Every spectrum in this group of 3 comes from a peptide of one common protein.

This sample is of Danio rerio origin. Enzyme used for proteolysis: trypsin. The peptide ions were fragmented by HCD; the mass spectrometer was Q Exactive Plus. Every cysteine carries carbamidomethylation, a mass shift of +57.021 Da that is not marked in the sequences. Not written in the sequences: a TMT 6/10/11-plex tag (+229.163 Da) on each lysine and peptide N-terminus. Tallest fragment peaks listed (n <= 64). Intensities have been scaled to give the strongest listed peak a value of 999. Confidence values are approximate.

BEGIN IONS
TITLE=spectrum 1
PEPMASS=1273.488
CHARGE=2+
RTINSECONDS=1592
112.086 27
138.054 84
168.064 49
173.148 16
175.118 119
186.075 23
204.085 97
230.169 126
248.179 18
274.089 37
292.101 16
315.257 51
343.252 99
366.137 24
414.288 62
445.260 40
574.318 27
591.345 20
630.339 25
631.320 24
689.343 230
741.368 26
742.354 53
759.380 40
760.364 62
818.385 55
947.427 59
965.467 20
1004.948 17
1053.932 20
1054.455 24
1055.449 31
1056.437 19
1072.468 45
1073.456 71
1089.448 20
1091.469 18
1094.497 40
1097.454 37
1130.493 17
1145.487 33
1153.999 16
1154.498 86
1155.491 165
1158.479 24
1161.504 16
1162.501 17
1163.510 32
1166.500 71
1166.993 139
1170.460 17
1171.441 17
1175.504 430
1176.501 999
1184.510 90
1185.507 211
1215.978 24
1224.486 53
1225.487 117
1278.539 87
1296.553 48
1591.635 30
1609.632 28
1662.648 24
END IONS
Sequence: IACDEEFS[Phospho]DS[Phospho]EDEGQGGRR - secure, 99%
Fragment matches: imm(R-NH3) = 112.086, y1+ = 175.118, cleaved tag = 230.169, a1+ = 315.257, b1+ = 343.252, b2+ = 414.288, y4+ = 445.260, b3+ = 574.318, y6+ = 630.339, b4+ = 689.343, y7-H2O+ = 741.368, y7-NH3+ = 742.354, y7+ = 759.380, b5+ = 818.385, b6+ = 947.427, y10-H3PO4+ = 1072.468, b7+ = 1094.497, b8-H3PO4+ = 1163.510, precursor-H3PO4++ = 1224.486, b9-H3PO4+ = 1278.539

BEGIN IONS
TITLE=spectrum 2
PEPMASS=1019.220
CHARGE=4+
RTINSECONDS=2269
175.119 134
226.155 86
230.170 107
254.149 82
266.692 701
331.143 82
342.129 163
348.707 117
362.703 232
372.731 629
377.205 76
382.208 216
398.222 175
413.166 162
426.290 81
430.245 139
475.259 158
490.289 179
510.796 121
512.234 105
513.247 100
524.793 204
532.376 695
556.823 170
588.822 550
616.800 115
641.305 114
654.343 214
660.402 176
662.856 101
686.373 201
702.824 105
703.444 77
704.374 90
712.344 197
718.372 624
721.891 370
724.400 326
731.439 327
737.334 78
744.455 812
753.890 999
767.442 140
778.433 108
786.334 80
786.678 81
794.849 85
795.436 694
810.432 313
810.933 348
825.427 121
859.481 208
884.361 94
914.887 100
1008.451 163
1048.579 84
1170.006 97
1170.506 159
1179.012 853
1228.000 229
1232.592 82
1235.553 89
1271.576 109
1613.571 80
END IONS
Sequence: M[Oxidation]LPHAPGVQMQAIPEDAVQEDS[Phospho]GDEEDDPDKR - secure, 99%
Fragment matches: y1+ = 175.119, cleaved tag = 230.170, int(PGV) = 254.149, y2++ = 266.692, int(MQA) = 331.143, int(PED) = 342.129, b4++ = 362.703, y4++ = 372.731, b1+ = 377.205, int(PGVQ) = 382.208, b5++ = 398.222, int(PEDA) = 413.166, b2-CH4SO+ = 426.290, y5++ = 430.245, b7++ = 475.259, b2+ = 490.289, int(PEDAV) = 512.234, int(PGVQM) = 513.247, b8++ = 524.793, y2+ = 532.376, b9++ = 588.822, y8++ = 616.800, int(PGVQMQ) = 641.305, b10++ = 654.343, b4-CH4SO+ = 660.402, y10++ = 702.824, b11++ = 718.372, b4+ = 724.400, b5-CH4SO+ = 731.439, y11-H3PO4++ = 737.334, y4+ = 744.455, b12++ = 753.890, a5+ = 767.442, y12-H3PO4++ = 794.849, b5+ = 795.436, b13++ = 810.432, b13++ isotope = 810.933, y5+ = 859.481, y16-H3PO4++ = 1008.451, b8+ = 1048.579, y19-H3PO4++ = 1179.012, y19++ = 1228.000, y8+ = 1232.592, y20-H3PO4++ = 1235.553

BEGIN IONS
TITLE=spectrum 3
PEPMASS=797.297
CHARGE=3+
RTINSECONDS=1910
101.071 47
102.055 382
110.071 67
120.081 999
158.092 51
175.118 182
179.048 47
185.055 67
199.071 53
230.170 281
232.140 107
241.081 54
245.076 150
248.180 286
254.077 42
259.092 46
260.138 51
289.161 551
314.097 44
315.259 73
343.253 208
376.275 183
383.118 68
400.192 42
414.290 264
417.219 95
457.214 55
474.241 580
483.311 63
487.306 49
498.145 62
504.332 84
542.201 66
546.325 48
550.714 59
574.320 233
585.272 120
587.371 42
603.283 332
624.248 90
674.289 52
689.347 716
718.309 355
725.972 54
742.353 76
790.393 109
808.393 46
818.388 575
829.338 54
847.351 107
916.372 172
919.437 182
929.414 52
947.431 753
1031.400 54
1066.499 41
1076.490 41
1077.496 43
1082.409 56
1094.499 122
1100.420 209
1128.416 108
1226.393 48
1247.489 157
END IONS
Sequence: IACDEEFS[Phospho]DS[Phospho]EDEGQGGR - secure, 99%
Fragment matches: imm(Q) = 101.071, imm(E) = 102.055, imm(F) = 120.081, y1-NH3+ = 158.092, y1+ = 175.118, cleaved tag = 230.170, y2+ = 232.140, int(EE-H2O) = 241.081, int(DE) = 245.076, int(EE) = 259.092, y3+ = 289.161, a1+ = 315.259, b1+ = 343.253, y4-NH3+ = 400.192, b2+ = 414.290, y4+ = 417.219, y5-NH3+ = 457.214, y5+ = 474.241, a3+ = 546.325, b3+ = 574.320, y6-H2O+ = 585.272, y6+ = 603.283, b4+ = 689.347, y7+ = 718.309, a5+ = 790.393, b5+ = 818.388, y8-H2O+ = 829.338, y8+ = 847.351, y9-H3PO4+ = 916.372, a6+ = 919.437, b6-H2O+ = 929.414, b6+ = 947.431, y10-H3PO4+ = 1031.400, a7+ = 1066.499, b7-H2O+ = 1076.490, b7-H2O+ isotope = 1077.496, b7+ = 1094.499

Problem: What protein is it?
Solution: Histone deacetylase 1 (hdac1, A0A2R8QIW0).

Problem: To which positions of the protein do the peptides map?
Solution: MLPHAPGVQMQAIPEDAVQEDSGDEEDDPDKR (373-404), IACDEEFSDSEDEGQGGR (414-431), IACDEEFSDSEDEGQGGRR (414-432).

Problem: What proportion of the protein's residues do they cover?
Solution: 51 out of 484 residues (11%).